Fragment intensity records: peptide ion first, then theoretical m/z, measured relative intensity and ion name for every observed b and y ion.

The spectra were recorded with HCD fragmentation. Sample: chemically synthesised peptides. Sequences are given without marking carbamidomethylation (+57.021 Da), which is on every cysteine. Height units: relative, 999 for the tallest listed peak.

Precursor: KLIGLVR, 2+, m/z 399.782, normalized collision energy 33
175.1190	149	y1
242.1863	65	b2
274.1874	23	y2
279.1921	4	y5++
355.2704	47	b3
387.2714	23	y3
412.2918	3	b4
444.2929	415	y4
525.3759	6	b5
557.3770	999	y5
624.4443	5	b6
670.4610	602	y6

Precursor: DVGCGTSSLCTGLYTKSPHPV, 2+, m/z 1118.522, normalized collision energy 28
215.1026	68	b2
215.1390	307	y2
352.1979	93	y3
449.2507	178	y4
536.2827	224	y5
664.3777	86	y6
765.4254	158	y7
823.9140	77	y15++
902.9485	132	y17++
928.4887	168	y8
982.9639	149	y18++
1011.4564	999	b19++
1011.4746	999	y19++
1061.0088	175	y20++
1098.5942	135	y10
1199.6418	136	y11
1359.6726	153	y12

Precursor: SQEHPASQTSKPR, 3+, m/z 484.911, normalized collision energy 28
175.1190	59	y1
216.0979	474	b2
244.1530	43	y4++
272.1717	157	y2
294.6768	101	y5++
325.6483	17	b6++
345.1405	84	b3
358.7061	16	y6++
369.1643	12	b7++
400.2667	89	y3
402.2221	59	y7++
433.1936	32	b8++
437.7407	35	y8++
482.1994	210	b4
483.7174	16	b9++
486.2671	999	y9++
487.2987	265	y4
554.7965	380	y10++
588.3464	288	y5
619.3178	595	y11++
650.2892	49	b6
683.3471	14	y12++
716.4050	35	y6
737.3213	61	b7
803.4370	64	y7
865.3799	70	b8
874.4741	46	y8
966.4276	11	b9
971.5269	183	y9

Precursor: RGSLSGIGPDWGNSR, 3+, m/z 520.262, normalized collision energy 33
175.1190	88	y1
262.1510	44	y2
301.1619	9	b3
364.7061	7	b8++
376.1939	67	y3
414.2459	35	b4
416.1908	351	y7++
433.2154	602	y4
444.7016	98	y8++
501.2780	58	b5
558.2994	999	b6
619.2947	744	y5
671.3835	370	b7
728.4050	411	b8
734.3217	508	y6
831.3744	291	y7
888.3959	320	y8
940.4847	149	b10

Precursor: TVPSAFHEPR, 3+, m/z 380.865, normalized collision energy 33
175.1190	397	y1
201.1234	398	b2
269.6403	500	y4++
272.1717	999	y2
343.1745	312	y5++
378.6930	161	y6++
401.2143	388	y3
422.2090	427	y7++
470.7354	252	y8++
520.2696	20	y9++
538.2732	774	y4
685.3416	441	y5
756.3787	400	y6
843.4108	656	y7

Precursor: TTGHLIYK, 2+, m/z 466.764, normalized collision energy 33
147.1128	999	y1
203.1026	281	b2
310.1761	939	y2
337.2052	396	y5++
365.7159	404	y6++
397.1830	413	b4
416.2398	560	y7++
423.2602	391	y3
510.2671	721	b5
536.3442	468	y4
623.3511	390	b6
673.4032	371	y5
730.4246	974	y6
786.4145	75	b7
831.4723	266	y7